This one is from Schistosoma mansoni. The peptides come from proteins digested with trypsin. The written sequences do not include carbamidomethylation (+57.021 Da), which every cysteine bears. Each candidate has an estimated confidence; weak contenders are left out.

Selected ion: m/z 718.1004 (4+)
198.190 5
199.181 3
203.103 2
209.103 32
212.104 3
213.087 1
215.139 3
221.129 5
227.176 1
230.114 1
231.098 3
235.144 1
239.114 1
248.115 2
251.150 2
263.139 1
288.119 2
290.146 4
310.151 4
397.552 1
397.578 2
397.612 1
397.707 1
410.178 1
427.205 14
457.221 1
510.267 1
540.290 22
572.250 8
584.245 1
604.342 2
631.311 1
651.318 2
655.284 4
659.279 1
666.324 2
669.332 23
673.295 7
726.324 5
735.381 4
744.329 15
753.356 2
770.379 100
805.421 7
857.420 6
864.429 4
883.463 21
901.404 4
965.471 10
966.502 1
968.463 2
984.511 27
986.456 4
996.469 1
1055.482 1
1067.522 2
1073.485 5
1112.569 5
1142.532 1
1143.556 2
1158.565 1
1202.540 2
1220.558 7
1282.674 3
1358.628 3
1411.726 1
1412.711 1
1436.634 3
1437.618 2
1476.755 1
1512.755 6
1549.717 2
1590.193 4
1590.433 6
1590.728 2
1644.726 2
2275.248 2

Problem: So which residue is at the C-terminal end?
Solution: It is arginine (R).

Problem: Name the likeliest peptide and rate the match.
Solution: HATFDTALESFHTEGIQTITELHDR [high]

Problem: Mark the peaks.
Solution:
y2 290.146
y3 427.205
y4 540.290
y5 669.332
y6 770.379
y7 883.463
y8 984.511
y9 1112.569
y11 1282.674
y12 1411.726
y13 1512.755
b2 209.103
b3 310.151
b4 457.221
b5 572.250
b6 673.295
b7 744.329
b8 857.420
b9 986.456
b10 1073.485
b11 1220.558
b15 1644.726
y3-NH3 410.178
y5-H2O 651.318
y6-NH3 753.356
y8-H2O 966.502
b6-H2O 655.284
b7-H2O 726.324
b10-H2O 1055.482
b11-H2O 1202.540
internal TE-CO 203.103
internal QT-H2O 212.104
internal TE-H2O 213.087
internal TI 215.139
internal QT 230.114
internal TE 231.098
internal HT 239.114
internal LH 251.150
internal DTA 288.119

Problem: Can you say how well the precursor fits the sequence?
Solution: The calculated m/z is 718.0992, so the error is +1.6 ppm.

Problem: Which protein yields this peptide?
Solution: Spectrin alpha chain (A0A5K4F8H0), residues 1965 to 1989.

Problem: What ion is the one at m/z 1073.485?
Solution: Ion: b10. m/z: 1073.485. Corresponds to the first 10 residues (HATFDTALES), charge 1+.